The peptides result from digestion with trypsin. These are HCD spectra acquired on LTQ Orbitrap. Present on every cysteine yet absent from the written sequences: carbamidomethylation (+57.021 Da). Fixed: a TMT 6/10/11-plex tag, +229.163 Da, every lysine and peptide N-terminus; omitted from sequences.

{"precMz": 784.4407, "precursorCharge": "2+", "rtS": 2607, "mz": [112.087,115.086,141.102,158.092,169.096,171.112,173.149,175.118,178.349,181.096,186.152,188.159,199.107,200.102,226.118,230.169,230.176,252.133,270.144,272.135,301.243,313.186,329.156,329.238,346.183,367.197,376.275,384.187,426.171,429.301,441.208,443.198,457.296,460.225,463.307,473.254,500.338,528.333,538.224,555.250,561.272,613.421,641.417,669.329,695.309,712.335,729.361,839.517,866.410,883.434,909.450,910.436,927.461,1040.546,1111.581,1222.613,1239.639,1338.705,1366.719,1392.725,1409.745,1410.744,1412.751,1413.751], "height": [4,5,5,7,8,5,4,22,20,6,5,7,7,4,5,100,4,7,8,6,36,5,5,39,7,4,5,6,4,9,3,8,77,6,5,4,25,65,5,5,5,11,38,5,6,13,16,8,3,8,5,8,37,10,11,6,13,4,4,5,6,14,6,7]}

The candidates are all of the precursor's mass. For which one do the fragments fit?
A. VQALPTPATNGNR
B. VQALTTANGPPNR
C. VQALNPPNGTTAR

Chosen: A (VQALPTPATNGNR). How many b and y ions match? 14 for A, 9 for B and 9 for C.

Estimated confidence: 0.99
Identified fragments: y1 = 175.118 | y3 = 346.183 | y4 = 460.225 | y5 = 561.272 | y7 = 729.361 | y9 = 927.461 | y10 = 1040.546 | y11 = 1111.581 | y12 = 1239.639 | b1 = 329.238 | b2 = 457.296 | b3 = 528.333 | b4 = 641.417 | b6 = 839.517 | y1-NH3 = 158.092 | y2-NH3 = 272.135 | y3-NH3 = 329.156 | y4-NH3 = 443.198 | y7-NH3 = 712.335 | y9-H2O = 909.450 | y9-NH3 = 910.436 | y12-NH3 = 1222.613 | a1 = 301.243 | a2 = 429.301 | a3 = 500.338 | a4 = 613.421 | internal-PA-CO = 141.102 | internal-PA = 169.096 | internal-PT-CO = 171.112 | internal-PT-H2O = 181.096 | internal-PT = 199.107 | internal-QA = 200.102 | internal-TPA-H2O = 252.133 | internal-TPA = 270.144 | internal-QAL = 313.186 | internal-PTPA = 367.197 | internal-PATN = 384.187 | internal-PATNG = 441.208 | internal-PATNGN = 555.250 | imm. R-NH3 = 112.087 | whole tag = 230.169